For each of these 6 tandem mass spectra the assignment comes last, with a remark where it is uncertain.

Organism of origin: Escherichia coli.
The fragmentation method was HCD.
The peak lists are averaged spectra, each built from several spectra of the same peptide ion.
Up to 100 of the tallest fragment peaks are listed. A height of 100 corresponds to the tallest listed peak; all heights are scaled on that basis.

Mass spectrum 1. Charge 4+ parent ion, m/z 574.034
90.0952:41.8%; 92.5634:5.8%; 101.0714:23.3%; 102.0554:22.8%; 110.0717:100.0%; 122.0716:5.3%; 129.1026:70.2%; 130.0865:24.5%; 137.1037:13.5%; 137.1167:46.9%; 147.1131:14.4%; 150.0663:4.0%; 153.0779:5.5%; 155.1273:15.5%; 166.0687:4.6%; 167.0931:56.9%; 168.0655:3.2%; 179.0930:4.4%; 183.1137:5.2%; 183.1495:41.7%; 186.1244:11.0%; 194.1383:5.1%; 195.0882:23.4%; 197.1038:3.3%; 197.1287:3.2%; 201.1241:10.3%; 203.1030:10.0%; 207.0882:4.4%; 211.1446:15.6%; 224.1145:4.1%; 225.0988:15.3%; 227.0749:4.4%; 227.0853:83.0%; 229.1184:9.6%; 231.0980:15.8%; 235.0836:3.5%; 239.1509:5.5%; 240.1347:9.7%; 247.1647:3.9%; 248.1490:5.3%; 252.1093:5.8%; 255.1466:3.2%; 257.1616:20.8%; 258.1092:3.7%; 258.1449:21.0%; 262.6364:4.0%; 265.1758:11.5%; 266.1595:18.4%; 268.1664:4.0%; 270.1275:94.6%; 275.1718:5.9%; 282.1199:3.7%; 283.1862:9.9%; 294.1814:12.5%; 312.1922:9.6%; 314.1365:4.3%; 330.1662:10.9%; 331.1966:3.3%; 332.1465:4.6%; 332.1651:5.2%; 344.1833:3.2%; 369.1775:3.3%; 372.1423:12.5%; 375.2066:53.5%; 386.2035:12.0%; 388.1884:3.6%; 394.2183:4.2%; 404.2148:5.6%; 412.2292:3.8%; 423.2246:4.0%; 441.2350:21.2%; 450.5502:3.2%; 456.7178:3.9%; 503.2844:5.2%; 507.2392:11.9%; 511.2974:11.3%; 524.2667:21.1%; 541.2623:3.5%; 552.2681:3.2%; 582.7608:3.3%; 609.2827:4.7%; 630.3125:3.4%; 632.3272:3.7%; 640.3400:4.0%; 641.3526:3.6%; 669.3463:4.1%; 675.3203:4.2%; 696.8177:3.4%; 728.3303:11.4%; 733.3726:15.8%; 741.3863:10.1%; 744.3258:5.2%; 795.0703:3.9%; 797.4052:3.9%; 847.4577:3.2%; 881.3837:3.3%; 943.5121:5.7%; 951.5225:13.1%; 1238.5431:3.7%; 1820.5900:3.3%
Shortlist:
* TEVAGMSVTAGVYGAAGHSSVDVK, probability 0.60
* something unlisted, probability 0.40
Annotated peaks:
m/z 110.0717: immonium H
m/z 129.1026: y1-H2O
m/z 130.0865: y1-NH3
m/z 102.0554: immonium E
m/z 441.2350: y9-H2O(2+)
m/z 231.0980: b2
m/z 147.1131: y1
m/z 386.2035: y7(2+)
m/z 330.1662: b3
m/z 203.1030: a2
m/z 344.1833: y3-NH3

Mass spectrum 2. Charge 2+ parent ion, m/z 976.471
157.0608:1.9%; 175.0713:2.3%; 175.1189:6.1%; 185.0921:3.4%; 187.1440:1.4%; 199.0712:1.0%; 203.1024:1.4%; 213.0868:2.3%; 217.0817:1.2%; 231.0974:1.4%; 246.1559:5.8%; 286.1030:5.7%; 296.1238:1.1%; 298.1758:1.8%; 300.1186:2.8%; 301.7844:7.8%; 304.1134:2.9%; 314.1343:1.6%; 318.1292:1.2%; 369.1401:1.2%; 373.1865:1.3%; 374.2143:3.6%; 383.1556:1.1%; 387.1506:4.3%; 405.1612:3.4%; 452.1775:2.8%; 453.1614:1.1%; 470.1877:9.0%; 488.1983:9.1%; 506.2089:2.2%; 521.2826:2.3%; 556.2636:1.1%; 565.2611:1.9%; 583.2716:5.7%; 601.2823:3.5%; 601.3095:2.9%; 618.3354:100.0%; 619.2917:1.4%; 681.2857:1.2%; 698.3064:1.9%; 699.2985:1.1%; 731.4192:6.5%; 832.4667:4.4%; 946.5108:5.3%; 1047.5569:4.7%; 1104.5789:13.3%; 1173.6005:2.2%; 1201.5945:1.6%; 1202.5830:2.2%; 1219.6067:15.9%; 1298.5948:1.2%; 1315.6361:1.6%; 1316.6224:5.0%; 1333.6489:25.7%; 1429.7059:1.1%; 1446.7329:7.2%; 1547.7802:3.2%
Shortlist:
* SSETTLNN[Deamidated]GTNTIPFQAR, probability 0.99
Calculated mass: 1950.9283 Da; Cleavages seen: 16 of 17; Protein: Type-1 fimbrial protein, A chain (fimA, P04128); Order not shown by the fragments: none
Annotated peaks:
m/z 618.3354: y5
m/z 1333.6489: y12
m/z 1219.6067: y11
m/z 1104.5789: y10
m/z 488.1983: b5-H2O
m/z 1446.7329: y13
m/z 731.4192: y6
m/z 175.1189: y1
m/z 246.1559: y2
m/z 286.1030: b3-H2O
m/z 946.5108: y8
m/z 1047.5569: y9
m/z 832.4667: y7
m/z 387.1506: b4-H2O
m/z 374.2143: y3
m/z 601.2823: b6-H2O
m/z 185.0921: TT-H2O internal
m/z 405.1612: b4
m/z 1547.7802: y14
m/z 304.1134: b3
m/z 601.3095: y5-NH3
m/z 300.1186: SET-H2O internal
m/z 213.0868: ET-H2O internal
m/z 175.0713: b2
m/z 521.2826: y4
m/z 506.2089: b5
m/z 1202.5830: y11-NH3
m/z 157.0608: b2-H2O
m/z 1315.6361: y12-H2O
m/z 1201.5945: y11-H2O
m/z 619.2917: b6
m/z 203.1024: TT internal
m/z 231.0974: ET internal
m/z 373.1865: PFQ internal
m/z 318.1292: SET internal
m/z 217.0817: SE internal
m/z 1429.7059: y13-NH3
m/z 199.0712: SE-H2O internal

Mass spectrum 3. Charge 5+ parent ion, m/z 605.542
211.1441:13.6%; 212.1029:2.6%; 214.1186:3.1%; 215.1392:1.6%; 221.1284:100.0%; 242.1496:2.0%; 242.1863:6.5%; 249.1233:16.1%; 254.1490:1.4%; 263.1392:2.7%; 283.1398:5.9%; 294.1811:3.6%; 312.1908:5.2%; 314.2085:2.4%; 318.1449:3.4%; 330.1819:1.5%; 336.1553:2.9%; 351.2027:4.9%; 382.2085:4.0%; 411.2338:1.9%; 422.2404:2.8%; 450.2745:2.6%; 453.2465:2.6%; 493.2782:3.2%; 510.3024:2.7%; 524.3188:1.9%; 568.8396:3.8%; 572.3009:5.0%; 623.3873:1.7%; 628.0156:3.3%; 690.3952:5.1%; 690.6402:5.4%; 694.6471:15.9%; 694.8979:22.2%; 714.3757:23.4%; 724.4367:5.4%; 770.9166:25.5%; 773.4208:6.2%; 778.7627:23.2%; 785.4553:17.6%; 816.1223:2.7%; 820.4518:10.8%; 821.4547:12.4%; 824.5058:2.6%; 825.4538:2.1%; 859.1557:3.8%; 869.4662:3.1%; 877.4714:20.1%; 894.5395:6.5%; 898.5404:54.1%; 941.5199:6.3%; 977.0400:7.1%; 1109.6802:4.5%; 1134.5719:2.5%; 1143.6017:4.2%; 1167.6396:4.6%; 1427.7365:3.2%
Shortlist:
* TFSIIKPNAVAKNVIGNIFARFEAAGFK, probability 0.99
Calculated mass: 3022.6756 Da; Cleavages seen: 16 of 27; Protein: Nucleoside diphosphate kinase (ndk, P0A763); Order not shown by the fragments: T1-F2, P7-V10, G16-I18, F19-E23, F27-K28
Annotated peaks:
m/z 221.1284: a2
m/z 770.9166: y14(2+)
m/z 714.3757: y13(2+)
m/z 778.7627: y22(3+)
m/z 877.4714: y16(2+)
m/z 249.1233: b2
m/z 821.4547: y23(3+)
m/z 820.4518: y15(2+)
m/z 977.0400: y18(2+)
m/z 242.1863: IK internal
m/z 941.5199: y17(2+)
m/z 283.1398: PNA internal
m/z 572.3009: y10(2+)
m/z 351.2027: y3
m/z 1167.6396: y22(2+)
m/z 1143.6017: y10
m/z 382.2085: PNAV internal
m/z 859.1557: y24(3+)
m/z 294.1811: y2
m/z 318.1449: b3-H2O
m/z 628.0156: y17(3+)
m/z 1427.7365: y13
m/z 493.2782: y5
m/z 214.1186: NV internal
m/z 336.1553: b3
m/z 422.2404: y4
m/z 212.1029: PN internal
m/z 453.2465: PNAVA internal
m/z 314.2085: SII internal
m/z 242.1496: AVA internal
m/z 411.2338: KPNA internal

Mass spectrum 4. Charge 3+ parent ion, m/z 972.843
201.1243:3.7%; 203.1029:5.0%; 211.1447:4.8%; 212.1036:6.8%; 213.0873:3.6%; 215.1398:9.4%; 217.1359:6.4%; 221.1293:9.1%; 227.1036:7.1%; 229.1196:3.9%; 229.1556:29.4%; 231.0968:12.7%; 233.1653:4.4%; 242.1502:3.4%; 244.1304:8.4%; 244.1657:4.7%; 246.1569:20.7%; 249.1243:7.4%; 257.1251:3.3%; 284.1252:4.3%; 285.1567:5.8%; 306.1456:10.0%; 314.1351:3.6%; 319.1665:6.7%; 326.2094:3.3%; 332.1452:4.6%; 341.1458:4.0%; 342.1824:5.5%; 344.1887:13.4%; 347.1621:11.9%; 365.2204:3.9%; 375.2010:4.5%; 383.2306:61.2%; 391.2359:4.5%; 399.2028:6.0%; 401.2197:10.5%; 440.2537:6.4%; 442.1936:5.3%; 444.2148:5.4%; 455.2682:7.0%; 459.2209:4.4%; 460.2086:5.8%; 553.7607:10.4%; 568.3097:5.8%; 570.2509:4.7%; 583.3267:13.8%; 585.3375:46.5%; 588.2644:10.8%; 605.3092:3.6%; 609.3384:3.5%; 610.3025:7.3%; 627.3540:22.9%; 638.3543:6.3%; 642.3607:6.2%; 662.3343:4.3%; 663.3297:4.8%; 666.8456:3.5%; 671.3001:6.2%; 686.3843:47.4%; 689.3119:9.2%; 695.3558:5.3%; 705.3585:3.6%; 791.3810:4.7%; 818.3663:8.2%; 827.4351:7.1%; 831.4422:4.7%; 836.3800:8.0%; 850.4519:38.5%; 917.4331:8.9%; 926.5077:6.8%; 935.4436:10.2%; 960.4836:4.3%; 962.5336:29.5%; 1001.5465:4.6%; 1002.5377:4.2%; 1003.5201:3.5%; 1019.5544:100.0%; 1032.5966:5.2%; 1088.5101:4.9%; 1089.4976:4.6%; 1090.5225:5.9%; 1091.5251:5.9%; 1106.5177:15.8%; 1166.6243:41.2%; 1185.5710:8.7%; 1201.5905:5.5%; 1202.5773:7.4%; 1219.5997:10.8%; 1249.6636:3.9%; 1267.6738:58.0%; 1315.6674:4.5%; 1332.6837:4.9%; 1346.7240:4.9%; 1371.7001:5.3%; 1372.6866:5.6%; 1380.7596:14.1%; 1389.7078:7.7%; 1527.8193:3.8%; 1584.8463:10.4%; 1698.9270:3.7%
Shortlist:
* TETQQTFVNGLLGFITFGIYTPLEAR, probability 0.99
Calculated mass: 2915.5069 Da; Cleavages seen: 20 of 25; Order not shown by the fragments: T1-E2, N9-G10, I19-Y20, P22-L23, A25-R26
Annotated peaks:
m/z 1019.5544: y9
m/z 1267.6738: y11
m/z 686.3843: y6
m/z 585.3375: y5
m/z 1166.6243: y10
m/z 962.5336: y8
m/z 246.1569: y2
m/z 1106.5177: b10
m/z 1380.7596: y12
m/z 231.0968: b2
m/z 1219.5997: b11
m/z 588.2644: b5
m/z 1584.8463: y14
m/z 935.4436: b8
m/z 306.1456: TFG internal
m/z 215.1398: IT internal
m/z 689.3119: b6
m/z 221.1293: TF-CO internal
m/z 917.4331: b8-H2O
m/z 818.3663: b7-H2O
m/z 836.3800: b7
m/z 1389.7078: b13
m/z 249.1243: TF internal
m/z 1202.5773: b11-NH3
m/z 671.3001: b6-H2O
m/z 568.3097: y5-NH3
m/z 460.2086: b4
m/z 285.1567: NGL internal
m/z 1372.6866: b13-NH3
m/z 1201.5905: b11-H2O
m/z 1371.7001: b13-H2O
m/z 442.1936: b4-H2O
m/z 203.1029: a2
m/z 1332.6837: b12
m/z 1088.5101: b10-H2O
m/z 211.1447: PL internal
m/z 831.4422: y7-H2O
m/z 570.2509: b5-H2O
m/z 1001.5465: y9-H2O
m/z 1089.4976: b10-NH3
m/z 332.1452: b3
m/z 375.2010: y3
m/z 1315.6674: b12-NH3
m/z 459.2209: TQQT internal
m/z 1002.5377: y9-NH3
m/z 1249.6636: y11-H2O
m/z 1527.8193: y13
m/z 213.0873: b2-H2O
m/z 314.1351: b3-H2O
m/z 257.1251: QQ internal

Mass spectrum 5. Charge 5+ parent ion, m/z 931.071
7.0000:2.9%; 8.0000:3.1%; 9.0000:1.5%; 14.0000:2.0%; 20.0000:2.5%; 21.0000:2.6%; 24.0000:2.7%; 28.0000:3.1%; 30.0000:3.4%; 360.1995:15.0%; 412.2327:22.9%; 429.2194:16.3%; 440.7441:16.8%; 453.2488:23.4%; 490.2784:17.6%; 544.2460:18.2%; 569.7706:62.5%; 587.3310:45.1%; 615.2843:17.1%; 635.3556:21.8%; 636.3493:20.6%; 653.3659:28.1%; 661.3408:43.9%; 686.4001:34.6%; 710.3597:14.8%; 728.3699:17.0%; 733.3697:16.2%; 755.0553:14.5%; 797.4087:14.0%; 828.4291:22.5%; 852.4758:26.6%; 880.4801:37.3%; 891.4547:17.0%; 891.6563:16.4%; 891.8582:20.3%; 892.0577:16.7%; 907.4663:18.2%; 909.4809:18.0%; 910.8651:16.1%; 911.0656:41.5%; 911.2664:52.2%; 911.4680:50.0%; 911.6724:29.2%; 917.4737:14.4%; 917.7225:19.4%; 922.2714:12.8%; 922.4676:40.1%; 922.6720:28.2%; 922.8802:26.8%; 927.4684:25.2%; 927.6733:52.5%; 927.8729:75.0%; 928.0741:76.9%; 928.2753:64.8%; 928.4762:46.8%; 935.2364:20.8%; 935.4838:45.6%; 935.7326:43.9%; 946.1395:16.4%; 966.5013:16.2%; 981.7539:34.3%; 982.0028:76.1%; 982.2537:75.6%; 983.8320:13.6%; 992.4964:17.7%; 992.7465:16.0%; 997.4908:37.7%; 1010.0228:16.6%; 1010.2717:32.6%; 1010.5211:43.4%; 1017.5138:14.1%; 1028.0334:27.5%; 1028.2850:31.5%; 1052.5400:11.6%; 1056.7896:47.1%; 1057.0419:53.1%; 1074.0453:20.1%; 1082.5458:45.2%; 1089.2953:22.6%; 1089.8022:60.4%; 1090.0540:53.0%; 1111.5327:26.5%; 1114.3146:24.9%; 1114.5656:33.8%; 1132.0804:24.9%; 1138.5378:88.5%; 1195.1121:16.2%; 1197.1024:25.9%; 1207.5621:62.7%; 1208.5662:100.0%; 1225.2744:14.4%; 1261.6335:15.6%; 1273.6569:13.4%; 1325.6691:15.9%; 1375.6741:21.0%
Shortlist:
* TPVMDALWANRPHTLIDASGLEVGLPDRQMGNSEVGHVNLGAGR, probability 0.90
Calculated mass: 4650.3184 Da; Cleavages seen: 17 of 43; Protein: 2,3-bisphosphoglycerate-independent phosphoglycerate mutase (gpmI, P37689); Order not shown by the fragments: P2-M4, W8-D17, A18-G20, L21-E22, G24-L25, P26-D27, R28-E34, N39-L40, G41-R44
Annotated peaks:
m/z 928.0741: parent-NH3(5+) 2nd isotope
m/z 927.8729: parent-NH3(5+) isotope
m/z 928.2753: parent-NH3(5+) 3rd isotope
m/z 927.6733: parent-NH3(5+)
m/z 911.2664: y43(5+) 2nd isotope
m/z 911.4680: y43(5+) 3rd isotope
m/z 1082.5458: y21(2+)
m/z 587.3310: y6
m/z 911.0656: y43(5+) isotope
m/z 997.4908: y19(2+)
m/z 880.4801: y9
m/z 686.4001: y7
m/z 927.4684: parent-H2O(5+)
m/z 1132.0804: y22(2+)
m/z 412.2327: y8(2+)
m/z 1074.0453: b20(2+)
m/z 544.2460: b5
m/z 907.4663: y27(3+)
m/z 490.2784: y10(2+)
m/z 615.2843: b6
m/z 728.3699: b7
m/z 891.4547: y17(2+)
m/z 440.7441: y9(2+)
m/z 429.2194: b4
m/z 966.5013: b17(2+)
m/z 1195.1121: b22(2+)
m/z 910.8651: y43(5+)
m/z 360.1995: y4
m/z 710.3597: b7-H2O
m/z 755.0553: y22(3+)

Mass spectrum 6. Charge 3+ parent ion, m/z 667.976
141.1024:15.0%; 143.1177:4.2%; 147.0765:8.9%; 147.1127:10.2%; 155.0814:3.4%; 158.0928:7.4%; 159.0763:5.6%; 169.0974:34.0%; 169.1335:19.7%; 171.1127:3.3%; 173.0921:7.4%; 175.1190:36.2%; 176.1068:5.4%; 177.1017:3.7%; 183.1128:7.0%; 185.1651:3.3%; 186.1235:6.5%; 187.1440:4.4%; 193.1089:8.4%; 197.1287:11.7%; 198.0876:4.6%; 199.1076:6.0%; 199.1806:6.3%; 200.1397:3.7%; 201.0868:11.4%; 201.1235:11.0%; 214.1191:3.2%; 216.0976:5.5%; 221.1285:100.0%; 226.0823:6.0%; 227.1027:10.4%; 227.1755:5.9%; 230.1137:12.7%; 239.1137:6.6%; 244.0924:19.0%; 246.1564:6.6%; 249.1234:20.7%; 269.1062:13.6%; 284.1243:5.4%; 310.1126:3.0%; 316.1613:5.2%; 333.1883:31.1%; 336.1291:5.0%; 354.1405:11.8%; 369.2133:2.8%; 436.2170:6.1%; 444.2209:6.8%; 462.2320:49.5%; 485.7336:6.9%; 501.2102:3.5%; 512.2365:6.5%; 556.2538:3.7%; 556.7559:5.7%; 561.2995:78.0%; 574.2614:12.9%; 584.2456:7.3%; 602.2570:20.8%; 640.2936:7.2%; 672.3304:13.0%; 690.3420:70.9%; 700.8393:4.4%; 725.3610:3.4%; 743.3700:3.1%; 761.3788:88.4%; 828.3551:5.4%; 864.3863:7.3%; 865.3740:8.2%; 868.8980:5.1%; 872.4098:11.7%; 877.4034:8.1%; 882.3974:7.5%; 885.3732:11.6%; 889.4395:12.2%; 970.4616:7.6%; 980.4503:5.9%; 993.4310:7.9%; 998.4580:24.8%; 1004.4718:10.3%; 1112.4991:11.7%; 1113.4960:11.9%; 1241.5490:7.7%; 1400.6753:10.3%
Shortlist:
* TFDTHPEGLN[Deamidated]QAEVESAR, probability 0.99
Calculated mass: 2000.9076 Da; Cleavages seen: 13 of 17; Protein: Magnesium-transporting ATPase, P-type 1 (mgtA, P0ABB8); Order not shown by the fragments: T1-F2, D3-H5, P6-E7
Annotated peaks:
m/z 221.1285: a2
m/z 761.3788: y7
m/z 561.2995: y5
m/z 690.3420: y6
m/z 462.2320: y4
m/z 175.1190: y1
m/z 333.1883: y3
m/z 998.4580: b9
m/z 602.2570: b5
m/z 249.1234: b2
m/z 244.0924: N[Deamidated]Q internal
m/z 672.3304: y6-H2O
m/z 574.2614: a5
m/z 889.4395: y8
m/z 354.1405: DTH internal
m/z 872.4098: y8-NH3
m/z 885.3732: b8
m/z 201.0868: AE internal
m/z 227.1027: PE internal
m/z 1400.6753: y13
m/z 1004.4718: y9
m/z 877.4034: y16(2+)
m/z 1241.5490: b11
m/z 970.4616: a9
m/z 173.0921: AE-CO internal
m/z 158.0928: y1-NH3
m/z 584.2456: b5-H2O
m/z 640.2936: PEGLN[Deamidated]Q internal
m/z 444.2209: y4-H2O
m/z 246.1564: y2
m/z 239.1137: TH internal
m/z 512.2365: PEGLN[Deamidated] internal
m/z 436.2170: y8-H2O(2+)
m/z 199.1076: PE-CO internal
m/z 980.4503: b9-H2O
m/z 159.0763: SA internal
m/z 216.0976: N[Deamidated]Q-CO internal
m/z 284.1243: PEG internal
m/z 828.3551: b7
m/z 316.1613: y3-NH3
m/z 868.8980: y16-NH3(2+)
m/z 336.1291: DTH-H2O internal
m/z 700.8393: y13(2+)
m/z 143.1177: GL-CO internal
m/z 501.2102: FDTH internal
m/z 171.1127: GL internal
m/z 743.3700: y7-H2O